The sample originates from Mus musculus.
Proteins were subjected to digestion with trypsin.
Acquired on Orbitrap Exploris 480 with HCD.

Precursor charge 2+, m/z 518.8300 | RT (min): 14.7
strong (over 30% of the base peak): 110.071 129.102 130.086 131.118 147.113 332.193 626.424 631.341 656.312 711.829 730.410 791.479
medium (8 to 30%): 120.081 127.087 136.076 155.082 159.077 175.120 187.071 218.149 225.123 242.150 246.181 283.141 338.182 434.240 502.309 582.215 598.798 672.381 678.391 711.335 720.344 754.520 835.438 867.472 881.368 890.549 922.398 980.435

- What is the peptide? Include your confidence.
  GPQKPAVLVK (0.99)

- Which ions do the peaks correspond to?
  {"129.102": "y1-H2O", "147.113": "y1", "626.424": "y6", "130.086": "y1-NH3", "791.479": "b8", "127.087": "a2", "754.520": "y7", "678.391": "b7", "246.181": "y2", "155.082": "b2", "890.549": "b9", "283.141": "b3"}

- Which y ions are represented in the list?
  y1, y2, y6 and y7.

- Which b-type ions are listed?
  b2, b3, b7, b8 and b9.

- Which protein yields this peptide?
  Dihydroorotate dehydrogenase (quinone), mitochondrial (Dhodh, O35435), residues 245 to 254.